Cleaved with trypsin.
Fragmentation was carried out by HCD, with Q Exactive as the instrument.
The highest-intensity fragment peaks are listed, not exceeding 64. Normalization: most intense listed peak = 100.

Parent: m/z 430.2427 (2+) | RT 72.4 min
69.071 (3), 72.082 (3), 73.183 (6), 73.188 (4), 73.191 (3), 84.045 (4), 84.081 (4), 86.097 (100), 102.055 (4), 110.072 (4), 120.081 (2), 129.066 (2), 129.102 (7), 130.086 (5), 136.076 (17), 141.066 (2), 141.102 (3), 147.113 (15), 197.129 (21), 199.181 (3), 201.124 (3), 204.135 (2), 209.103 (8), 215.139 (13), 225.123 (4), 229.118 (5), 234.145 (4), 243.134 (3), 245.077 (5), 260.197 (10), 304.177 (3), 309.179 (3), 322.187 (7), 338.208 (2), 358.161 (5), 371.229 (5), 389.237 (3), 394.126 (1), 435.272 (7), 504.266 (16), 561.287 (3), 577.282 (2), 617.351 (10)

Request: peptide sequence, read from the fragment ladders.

The precursor, m/z 430.2427 with charge state 2+, has neutral mass 858.471 Da.

y series read C-terminus first; origin at water plus a proton (19.018):
y1 147.113: +128.095 = K
y2 260.197: +113.084 = L/I
y3 389.237: +129.040 = E
y4 504.266: +115.029 = D
y5 617.351: +113.085 = L/I
The whole peptide (MH+) lies 242.13 above the last y ion, matching a gap that could be E + L/I, or K + N

From these steps alone: [242.13 Da]LDELK. L = Leu or Ile.

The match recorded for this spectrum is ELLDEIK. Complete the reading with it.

- EL: calculated 242.127, observed 242.13
The whole peptide comes to 858.470 Da, against 858.471 measured.

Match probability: 95%
Fragment matches:
  86.097 immonium L/I
  504.266 y4+
  147.113 y1+
  215.139 a2+
  260.197 y2+
  617.351 y5+
  129.102 y1-H2O+
  371.229 y3-H2O+
  358.161 int. LDE
  229.118 int. LD
  245.077 int. DE
  130.086 y1-NH3+
  225.123 b2-H2O+
  102.055 a1+
  84.081 immonium K-NH3
  84.045 immonium E-H2O
  389.237 y3+
  309.179 y5++
  201.124 int. LD-CO
  243.134 b2+
  338.208 b3-H2O+